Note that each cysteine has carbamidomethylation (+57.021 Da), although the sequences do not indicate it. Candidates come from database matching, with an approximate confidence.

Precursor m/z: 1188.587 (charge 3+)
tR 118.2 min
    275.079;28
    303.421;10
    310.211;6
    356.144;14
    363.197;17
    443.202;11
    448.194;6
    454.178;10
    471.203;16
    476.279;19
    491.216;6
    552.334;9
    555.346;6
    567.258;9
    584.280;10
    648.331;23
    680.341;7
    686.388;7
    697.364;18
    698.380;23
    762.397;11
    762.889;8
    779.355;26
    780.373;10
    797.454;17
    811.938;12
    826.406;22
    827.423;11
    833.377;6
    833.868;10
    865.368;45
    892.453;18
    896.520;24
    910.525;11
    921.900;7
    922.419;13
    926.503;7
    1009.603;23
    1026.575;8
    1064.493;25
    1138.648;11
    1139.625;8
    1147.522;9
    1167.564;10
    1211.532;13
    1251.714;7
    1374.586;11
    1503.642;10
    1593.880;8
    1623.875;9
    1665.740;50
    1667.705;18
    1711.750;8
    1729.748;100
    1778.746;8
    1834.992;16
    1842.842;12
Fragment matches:
- y3, 363.197
- y4, 476.279
- y6, 648.331
- y7, 779.355
- y8, 892.453
- y10, 1064.493
- y11, 1211.532
- y12, 1374.586
- y13, 1503.642
- y15, 1729.748
- y15 2+, 865.368
- y16, 1842.842
- y16 2+, 921.900
- b2, 275.079
- b4, 471.203
- b5, 584.280
- b6, 697.364
- b7, 826.406
- b10, 1167.564
- b13 2+, 762.397
- b14 2+, 811.938
- b16, 1834.992
- y15-CH4SO, 1665.740
- y15-H2O, 1711.750
- b4-NH3, 454.178
- b5-NH3, 567.258
- b6-NH3, 680.341
- a4, 443.202
- internal-PVL, 310.211
- internal-PEE, 356.144
- internal-PVLLE, 552.334
Peptide matches:
1. CNPVLLEPIMKVEVVIPEEYM(ox)GDIMGDITSR [confident]
Modifications: oxidation on M21 | Elemental formula: C155H255N37O50S4 | Monoisotopic mass: 3562.7431 Da | Intensity explained: 68% | Cleavages seen: 19 of 30 | Source protein: Elongation factor G (fusA, A0ABN3ZF15) | Measured neutral mass: 3562.739 Da

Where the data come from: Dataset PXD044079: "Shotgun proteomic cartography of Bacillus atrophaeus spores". Sample from Bacillus atrophaeus ATCC 9372. Experimental condition: strain: ATCC 9372; material: spores; extract: SDS-PAGE single band, trypsin digest. Cleaved with trypsin. The instrument used was Q Exactive HF.